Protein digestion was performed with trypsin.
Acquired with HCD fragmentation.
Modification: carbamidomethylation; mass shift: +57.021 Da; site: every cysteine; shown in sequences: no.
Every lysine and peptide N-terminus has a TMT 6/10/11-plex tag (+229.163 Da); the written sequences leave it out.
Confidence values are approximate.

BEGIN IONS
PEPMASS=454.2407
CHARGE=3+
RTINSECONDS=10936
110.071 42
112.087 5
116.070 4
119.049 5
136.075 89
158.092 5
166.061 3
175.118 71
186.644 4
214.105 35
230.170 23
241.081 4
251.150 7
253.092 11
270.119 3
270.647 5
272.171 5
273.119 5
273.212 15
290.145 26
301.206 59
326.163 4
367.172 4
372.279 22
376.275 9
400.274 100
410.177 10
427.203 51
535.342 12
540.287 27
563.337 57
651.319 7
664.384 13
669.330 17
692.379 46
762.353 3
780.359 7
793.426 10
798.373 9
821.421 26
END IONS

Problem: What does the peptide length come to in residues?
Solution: Peptide length = 9 residues.

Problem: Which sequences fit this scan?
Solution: AVYEELHDR
Probability correct: 0.99

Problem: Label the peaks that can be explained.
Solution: imm H = 110.071 | imm R-NH3 = 112.087 | imm Y = 136.075 | y1-NH3 = 158.092 | y1 = 175.118 | y3++ = 214.105 | whole tag = 230.170 | int. LH = 251.150 | int. HD = 253.092 | y4++ = 270.647 | y2-NH3 = 273.119 | a1 = 273.212 | y2 = 290.145 | b1 = 301.206 | y5-H2O++ = 326.163 | a2 = 372.279 | b2 = 400.274 | y3-NH3 = 410.177 | y3 = 427.203 | a3 = 535.342 | y4 = 540.287 | b3 = 563.337 | y5-H2O = 651.319 | a4 = 664.384 | y5 = 669.330 | b4 = 692.379 | y6-H2O = 780.359 | a5 = 793.426 | y6 = 798.373 | b5 = 821.421

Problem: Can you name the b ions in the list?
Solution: b1, b2, b3, b4 and b5.

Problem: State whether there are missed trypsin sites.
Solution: No missed sites.

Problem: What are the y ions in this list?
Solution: y1, y2, y3, y4, y5 and y6.

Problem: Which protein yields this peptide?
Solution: H(+)-transporting two-sector ATPase (CHLRE_10g461050v5, A8I164), residues 599 to 607.